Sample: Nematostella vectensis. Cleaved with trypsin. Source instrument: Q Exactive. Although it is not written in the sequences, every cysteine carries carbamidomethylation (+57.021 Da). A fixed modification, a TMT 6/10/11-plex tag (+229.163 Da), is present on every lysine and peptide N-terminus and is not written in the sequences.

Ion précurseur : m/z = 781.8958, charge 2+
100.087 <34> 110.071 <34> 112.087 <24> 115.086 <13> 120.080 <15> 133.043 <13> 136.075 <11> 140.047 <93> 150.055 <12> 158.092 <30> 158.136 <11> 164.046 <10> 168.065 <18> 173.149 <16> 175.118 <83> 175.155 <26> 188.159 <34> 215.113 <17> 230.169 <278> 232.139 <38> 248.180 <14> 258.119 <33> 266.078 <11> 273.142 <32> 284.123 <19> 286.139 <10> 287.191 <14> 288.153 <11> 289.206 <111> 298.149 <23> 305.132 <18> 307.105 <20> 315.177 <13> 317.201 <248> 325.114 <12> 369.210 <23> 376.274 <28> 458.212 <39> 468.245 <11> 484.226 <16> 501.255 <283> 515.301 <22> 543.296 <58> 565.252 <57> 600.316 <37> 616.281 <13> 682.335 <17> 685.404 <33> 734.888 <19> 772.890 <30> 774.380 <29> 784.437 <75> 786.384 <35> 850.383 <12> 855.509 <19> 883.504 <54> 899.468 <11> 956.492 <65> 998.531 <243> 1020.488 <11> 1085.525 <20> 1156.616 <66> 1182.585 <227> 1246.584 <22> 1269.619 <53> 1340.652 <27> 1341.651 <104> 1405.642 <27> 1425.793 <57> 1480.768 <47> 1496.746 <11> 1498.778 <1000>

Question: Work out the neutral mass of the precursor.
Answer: By the relation M = (m/z − 1.00728) × 2, M is 1561.777 Da.

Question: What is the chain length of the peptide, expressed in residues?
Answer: 12 residues long.

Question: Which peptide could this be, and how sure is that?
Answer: SPEGIAVDWM(ox)GR (confidence 0.98)

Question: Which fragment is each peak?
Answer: y1 at 175.118, y2 at 232.139, y4 at 565.252, y7 at 850.383, y9 at 1020.488, y11 at 1246.584, b1 at 317.201, b3 at 543.296, b4 at 600.316, b6 at 784.437, b7 at 883.504, b8 at 998.531, y1-NH3 at 158.092, y2-NH3 at 215.113, y3-CH4SO at 315.177, y4-CH4SO at 501.255, y5-CH4SO at 616.281, y7-CH4SO at 786.384, y8-CH4SO at 899.468, y9-CH4SO at 956.492, y10-CH4SO at 1085.525, y11-CH4SO at 1182.585, a1 at 289.206, a3 at 515.301, a7 at 855.509, p-H2O 2+ at 772.890, int(PEG) at 284.123, int(AVD) at 286.139, int(PEGIA) at 468.245, imm R-NH3 at 112.087, intact tag at 230.169